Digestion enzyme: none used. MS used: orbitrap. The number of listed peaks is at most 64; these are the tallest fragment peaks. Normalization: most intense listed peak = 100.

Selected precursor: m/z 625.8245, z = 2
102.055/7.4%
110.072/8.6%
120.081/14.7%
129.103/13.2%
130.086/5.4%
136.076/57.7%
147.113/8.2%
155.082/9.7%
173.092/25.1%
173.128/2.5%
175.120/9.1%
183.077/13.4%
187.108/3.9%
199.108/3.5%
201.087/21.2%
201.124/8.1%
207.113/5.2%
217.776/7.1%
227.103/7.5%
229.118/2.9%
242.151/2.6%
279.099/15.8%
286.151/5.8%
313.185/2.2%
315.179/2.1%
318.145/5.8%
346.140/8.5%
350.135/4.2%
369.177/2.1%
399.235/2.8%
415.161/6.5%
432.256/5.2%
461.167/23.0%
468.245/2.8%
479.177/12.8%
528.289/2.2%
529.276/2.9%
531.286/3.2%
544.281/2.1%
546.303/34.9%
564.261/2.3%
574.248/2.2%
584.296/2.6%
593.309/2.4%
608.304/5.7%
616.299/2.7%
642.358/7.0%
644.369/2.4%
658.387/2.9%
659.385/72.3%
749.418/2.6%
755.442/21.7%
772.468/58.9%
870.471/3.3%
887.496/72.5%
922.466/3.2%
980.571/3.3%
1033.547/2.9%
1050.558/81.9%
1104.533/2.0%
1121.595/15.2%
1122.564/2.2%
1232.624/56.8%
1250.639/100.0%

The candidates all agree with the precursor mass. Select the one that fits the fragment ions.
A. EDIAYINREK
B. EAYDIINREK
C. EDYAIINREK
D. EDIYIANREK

Which one? B, EAYDIINREK.

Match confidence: high
Ion assignments: y(1) (147.113); y(3) (432.256); y(4) (546.303); y(5) (659.385); y(6) (772.468); y(7) (887.496); y(8) (1050.558); y(9) (1121.595); b(2) (201.087); b(4) (479.177); b(9) (1104.533); y(1)-18 (129.103); y(1)-17 (130.086); y(4)-18 (528.289); y(4)-17 (529.276); y(5)-17 (642.358); y(6)-17 (755.442); y(7)-17 (870.471); b(2)-18 (183.077); b(3)-18 (346.140); b(4)-18 (461.167); b(5)-18 (574.248); a(1) (102.055); a(2) (173.092); p (1250.639); internal-DI-28 (201.124); internal-DI (229.118); internal-YD (279.099); internal-RE (286.151); internal-AYD (350.135); imm Y (136.076)